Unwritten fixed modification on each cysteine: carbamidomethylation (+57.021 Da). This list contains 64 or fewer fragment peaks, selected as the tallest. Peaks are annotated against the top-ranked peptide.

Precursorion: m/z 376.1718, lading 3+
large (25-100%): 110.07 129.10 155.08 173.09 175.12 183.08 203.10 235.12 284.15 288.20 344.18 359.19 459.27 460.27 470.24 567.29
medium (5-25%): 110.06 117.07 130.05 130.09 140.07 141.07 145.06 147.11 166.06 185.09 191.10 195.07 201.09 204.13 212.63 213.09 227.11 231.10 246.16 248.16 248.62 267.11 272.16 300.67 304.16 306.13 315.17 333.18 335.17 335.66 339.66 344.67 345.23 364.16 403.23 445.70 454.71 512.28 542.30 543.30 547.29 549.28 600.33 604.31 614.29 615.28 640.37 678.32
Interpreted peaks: 147.11 [y1 +K] | 204.13 [y2 +G] | 333.18 [y3 +E] | 470.24 [y4 +H] | 567.29 [y5 +P] | 284.15 [y5²⁺] | 201.09 [b2 +EA] | 129.10 [y1-H2O] | 130.09 [y1-NH3] | 315.17 [y3-H2O] | 549.28 [y5-H2O] | 678.32 [y6-H2O] | 339.66 [y6-H2O²⁺] | 454.71 [y8-H2O²⁺] | 183.08 [b2-H2O] | 173.09 [a2] | 364.16 [EPH internal] | 110.07 [immonium H]
Matches:
  EAETEPHEGK (99%)
PTMs: none | Organism: Mus musculus | Measured neutral mass: 1125.494 Da

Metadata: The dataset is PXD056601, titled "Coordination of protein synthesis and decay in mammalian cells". The sample was sourced from Mus musculus. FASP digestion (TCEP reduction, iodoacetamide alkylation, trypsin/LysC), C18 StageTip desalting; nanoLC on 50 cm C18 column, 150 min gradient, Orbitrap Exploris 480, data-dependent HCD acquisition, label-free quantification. The peptides result from digestion with trypsin. Fragmentation by HCD; spectra measured on Orbitrap Exploris 480.